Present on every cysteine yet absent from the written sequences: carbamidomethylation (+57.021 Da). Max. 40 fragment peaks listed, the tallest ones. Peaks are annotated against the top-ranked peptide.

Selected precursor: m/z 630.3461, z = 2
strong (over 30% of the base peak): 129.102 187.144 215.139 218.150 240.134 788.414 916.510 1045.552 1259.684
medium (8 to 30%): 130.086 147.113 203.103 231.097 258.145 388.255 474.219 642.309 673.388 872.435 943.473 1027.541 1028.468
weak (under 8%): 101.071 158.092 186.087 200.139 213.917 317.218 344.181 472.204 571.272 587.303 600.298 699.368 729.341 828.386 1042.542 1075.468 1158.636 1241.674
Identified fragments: y1 (147.113), y2 (218.150), y4 (388.255), y10 (916.510), y11 (1045.552), y12 (1158.636), b2 (215.139), b3 (344.181), b9 (872.435), b11 (1042.542), y1-18 (129.102), y1-17 (130.086), y2-18 (200.139), y11-18 (1027.541), a2 (187.144), precursor (1259.684)
Peptide matches: {"TIEGVESVGVAAK": "95%"}
Molecular formula: C54H94N14O20
Error: +0.6 ppm
Cleavages seen: 6 of 12
Neutral mass: 1258.678 Da

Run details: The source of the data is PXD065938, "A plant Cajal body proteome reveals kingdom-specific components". The origin of the sample is Nicotiana benthamiana. Experimental condition: material: leaf; extract: streptavidin-enriched biotinylated proteins; treatment: biotin labelling; method: Q Exactive HF, top7; pooled peak list. Cleavage enzyme: trypsin. These are deconvoluted peaks, so an ion of higher charge, the precursor included, can appear at its 1+ m/z.